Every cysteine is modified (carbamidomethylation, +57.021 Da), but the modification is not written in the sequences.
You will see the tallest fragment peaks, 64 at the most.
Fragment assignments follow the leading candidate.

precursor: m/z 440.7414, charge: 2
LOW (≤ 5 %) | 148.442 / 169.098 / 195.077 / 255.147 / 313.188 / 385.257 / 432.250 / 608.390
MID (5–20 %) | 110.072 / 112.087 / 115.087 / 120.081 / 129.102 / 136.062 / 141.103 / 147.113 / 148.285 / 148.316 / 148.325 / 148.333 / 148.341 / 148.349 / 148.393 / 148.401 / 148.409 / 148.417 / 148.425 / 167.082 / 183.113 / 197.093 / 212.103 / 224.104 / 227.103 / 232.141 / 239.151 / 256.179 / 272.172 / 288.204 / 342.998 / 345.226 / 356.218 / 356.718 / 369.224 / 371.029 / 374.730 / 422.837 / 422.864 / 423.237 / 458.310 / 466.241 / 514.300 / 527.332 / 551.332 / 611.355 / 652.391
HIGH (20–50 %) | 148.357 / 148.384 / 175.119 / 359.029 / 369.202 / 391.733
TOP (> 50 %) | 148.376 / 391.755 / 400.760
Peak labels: 112.087 is R-17 immonium, 175.119 is y1, 232.141 is y2, 239.151 is b2-17, 256.179 is b2, 345.226 is y3, 391.755 is p-98^2, 527.332 is y5-98, 608.390 is b6-98
Match: RVLS(ph)LGR, 0.99
Mods: phosphorylation on S4 | Precursor mass error: -1.0 ppm | Observed mass: 879.468 Da | Order taken from the database: R1-V2, L3-S4

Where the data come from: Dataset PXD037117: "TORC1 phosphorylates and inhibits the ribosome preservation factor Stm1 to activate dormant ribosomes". The study covers Saccharomyces cerevisiae and Homo sapiens. Instrument for these spectra: Orbitrap Fusion Lumos.